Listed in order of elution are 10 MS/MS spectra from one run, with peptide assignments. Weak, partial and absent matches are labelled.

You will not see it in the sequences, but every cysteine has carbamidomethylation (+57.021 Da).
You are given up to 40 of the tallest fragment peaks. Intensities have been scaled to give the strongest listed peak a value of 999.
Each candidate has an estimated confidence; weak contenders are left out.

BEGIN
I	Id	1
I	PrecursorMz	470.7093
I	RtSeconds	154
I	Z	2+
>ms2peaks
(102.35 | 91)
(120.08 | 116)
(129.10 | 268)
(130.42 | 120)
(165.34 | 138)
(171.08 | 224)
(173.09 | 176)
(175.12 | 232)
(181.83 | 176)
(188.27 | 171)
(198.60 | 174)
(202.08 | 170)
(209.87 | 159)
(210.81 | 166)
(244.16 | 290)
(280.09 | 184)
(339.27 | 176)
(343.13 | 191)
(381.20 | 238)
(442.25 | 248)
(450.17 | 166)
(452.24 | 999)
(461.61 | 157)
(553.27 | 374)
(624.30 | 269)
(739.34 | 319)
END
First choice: SNDAYQSR, good, 85%
Explained intensity: 23%
Identified fragments: y1 (175.12), b2 (202.08), y4 (553.27), y5 (624.30), y6 (739.34)

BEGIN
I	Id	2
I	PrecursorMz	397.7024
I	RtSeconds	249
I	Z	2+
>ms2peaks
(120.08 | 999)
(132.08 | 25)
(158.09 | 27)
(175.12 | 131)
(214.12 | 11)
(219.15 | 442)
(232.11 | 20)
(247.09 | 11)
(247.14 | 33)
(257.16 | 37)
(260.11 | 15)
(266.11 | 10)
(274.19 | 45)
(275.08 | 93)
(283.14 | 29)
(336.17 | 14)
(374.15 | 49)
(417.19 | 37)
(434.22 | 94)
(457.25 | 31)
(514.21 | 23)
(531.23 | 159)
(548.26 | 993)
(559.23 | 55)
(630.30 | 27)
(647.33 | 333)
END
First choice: no confident match

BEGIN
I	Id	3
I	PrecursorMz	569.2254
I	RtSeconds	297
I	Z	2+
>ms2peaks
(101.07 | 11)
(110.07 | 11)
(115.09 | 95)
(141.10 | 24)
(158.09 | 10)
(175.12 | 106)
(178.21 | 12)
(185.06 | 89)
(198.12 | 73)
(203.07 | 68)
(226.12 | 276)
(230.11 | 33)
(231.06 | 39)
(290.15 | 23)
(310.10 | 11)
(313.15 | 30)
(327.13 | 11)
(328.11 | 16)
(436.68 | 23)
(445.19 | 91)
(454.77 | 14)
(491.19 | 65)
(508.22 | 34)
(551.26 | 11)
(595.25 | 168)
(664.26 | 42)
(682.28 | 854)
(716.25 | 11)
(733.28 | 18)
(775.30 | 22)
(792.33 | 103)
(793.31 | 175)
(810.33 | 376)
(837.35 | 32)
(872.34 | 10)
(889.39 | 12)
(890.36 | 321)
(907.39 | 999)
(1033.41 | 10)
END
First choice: no confident match

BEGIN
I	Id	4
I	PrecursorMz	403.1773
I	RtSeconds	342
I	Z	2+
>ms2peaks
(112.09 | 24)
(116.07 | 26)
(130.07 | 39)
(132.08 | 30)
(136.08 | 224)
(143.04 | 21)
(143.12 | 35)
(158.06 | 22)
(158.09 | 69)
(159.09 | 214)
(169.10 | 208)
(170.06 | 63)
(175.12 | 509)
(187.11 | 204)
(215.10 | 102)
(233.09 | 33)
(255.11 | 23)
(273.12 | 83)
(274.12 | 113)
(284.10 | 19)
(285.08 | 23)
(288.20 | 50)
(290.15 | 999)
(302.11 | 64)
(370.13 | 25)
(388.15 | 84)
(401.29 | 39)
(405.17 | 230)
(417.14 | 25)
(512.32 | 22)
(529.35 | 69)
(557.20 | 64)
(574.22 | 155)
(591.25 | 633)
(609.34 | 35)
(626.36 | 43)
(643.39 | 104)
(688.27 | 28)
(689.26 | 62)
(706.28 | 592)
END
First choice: unknown

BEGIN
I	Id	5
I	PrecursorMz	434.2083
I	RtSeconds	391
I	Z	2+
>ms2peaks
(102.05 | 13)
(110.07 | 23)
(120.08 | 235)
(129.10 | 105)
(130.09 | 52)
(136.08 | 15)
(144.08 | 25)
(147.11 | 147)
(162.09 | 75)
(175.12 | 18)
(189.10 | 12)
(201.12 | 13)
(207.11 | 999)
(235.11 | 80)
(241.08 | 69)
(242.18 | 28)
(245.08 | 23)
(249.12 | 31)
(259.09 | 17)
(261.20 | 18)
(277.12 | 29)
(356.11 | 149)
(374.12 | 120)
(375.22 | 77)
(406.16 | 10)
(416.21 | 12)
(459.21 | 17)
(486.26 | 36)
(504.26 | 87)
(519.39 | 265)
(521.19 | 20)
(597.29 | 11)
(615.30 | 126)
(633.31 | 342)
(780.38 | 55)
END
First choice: SFEEDLK, good, 90%
Explained intensity: 85%
Identified fragments: immonium E (102.05), immonium F (120.08), y1-18 (129.10), y1-17 (130.09), y1 (147.11), a2 (207.11), b2 (235.11), int EE-18 (241.08), y2-18 (242.18), int ED (245.08), int FE-28 (249.12), int EE (259.09), int FE (277.12), int EED-18 (356.11), int EED (374.12), y3 (375.22), int FEE (406.16), y4-18 (486.26), y4 (504.26), int FEED (521.19), y5-18 (615.30), y5 (633.31), y6 (780.38)

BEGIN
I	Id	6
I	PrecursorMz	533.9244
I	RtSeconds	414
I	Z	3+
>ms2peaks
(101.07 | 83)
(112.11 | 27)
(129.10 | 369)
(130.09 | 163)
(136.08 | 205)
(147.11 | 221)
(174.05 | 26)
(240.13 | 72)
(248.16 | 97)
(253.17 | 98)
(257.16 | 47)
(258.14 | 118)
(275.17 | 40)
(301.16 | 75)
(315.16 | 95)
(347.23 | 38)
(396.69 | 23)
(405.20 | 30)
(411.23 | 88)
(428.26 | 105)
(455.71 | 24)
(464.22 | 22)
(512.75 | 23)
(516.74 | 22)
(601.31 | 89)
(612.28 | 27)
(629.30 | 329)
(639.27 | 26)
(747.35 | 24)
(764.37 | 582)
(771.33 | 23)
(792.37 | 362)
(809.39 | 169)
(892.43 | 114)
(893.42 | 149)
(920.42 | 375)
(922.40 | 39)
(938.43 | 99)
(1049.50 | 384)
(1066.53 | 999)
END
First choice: no reliable match

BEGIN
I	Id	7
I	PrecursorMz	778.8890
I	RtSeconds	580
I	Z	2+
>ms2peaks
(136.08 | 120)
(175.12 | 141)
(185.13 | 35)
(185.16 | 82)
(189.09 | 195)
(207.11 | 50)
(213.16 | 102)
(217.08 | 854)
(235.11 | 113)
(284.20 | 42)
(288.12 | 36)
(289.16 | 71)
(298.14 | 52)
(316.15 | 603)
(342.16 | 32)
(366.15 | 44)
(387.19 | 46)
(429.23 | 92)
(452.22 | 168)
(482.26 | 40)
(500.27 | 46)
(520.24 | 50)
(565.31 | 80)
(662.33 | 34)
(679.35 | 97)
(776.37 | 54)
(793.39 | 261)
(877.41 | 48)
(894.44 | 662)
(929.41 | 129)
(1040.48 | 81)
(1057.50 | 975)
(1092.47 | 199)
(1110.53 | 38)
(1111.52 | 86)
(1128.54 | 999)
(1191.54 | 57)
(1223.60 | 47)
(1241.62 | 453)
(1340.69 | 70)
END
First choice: unknown

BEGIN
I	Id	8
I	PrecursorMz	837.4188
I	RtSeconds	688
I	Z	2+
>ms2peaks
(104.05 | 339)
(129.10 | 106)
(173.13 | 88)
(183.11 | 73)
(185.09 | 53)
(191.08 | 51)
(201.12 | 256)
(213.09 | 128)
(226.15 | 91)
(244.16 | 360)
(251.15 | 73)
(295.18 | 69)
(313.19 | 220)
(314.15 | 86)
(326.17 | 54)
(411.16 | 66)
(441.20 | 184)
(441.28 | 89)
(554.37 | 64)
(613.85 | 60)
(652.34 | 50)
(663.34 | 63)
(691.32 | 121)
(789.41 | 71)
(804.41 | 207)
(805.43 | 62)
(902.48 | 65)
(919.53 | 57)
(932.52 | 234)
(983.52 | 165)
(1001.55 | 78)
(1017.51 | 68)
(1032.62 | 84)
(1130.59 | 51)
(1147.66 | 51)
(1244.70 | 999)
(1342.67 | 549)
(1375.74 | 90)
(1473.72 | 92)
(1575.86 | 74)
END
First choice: none found

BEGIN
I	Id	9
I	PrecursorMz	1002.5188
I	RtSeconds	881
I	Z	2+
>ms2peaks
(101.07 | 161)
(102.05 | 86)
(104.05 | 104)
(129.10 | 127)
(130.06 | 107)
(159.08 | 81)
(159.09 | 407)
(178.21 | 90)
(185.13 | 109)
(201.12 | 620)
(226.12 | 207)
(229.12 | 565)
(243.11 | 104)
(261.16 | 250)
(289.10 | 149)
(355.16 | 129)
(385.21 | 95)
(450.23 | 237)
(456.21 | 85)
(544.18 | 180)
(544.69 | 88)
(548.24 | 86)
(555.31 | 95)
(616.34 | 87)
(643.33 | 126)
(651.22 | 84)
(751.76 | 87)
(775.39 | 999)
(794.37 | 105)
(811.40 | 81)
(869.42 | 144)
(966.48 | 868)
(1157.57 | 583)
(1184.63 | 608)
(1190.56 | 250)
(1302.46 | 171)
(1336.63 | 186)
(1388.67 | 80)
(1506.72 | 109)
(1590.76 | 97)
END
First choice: unknown

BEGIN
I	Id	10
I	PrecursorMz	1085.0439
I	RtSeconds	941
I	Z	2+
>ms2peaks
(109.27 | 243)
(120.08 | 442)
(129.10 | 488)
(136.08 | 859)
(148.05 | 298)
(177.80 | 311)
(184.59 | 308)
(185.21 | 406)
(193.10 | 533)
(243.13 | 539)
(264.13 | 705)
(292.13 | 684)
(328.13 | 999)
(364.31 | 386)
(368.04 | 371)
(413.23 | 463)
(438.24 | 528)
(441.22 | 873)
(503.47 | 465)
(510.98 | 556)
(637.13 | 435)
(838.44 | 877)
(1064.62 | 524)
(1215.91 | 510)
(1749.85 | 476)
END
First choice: no reliable match

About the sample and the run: Sample details: material: cells. Proteolytic enzyme: trypsin. The instrument in this experiment was Orbitrap Fusion Lumos.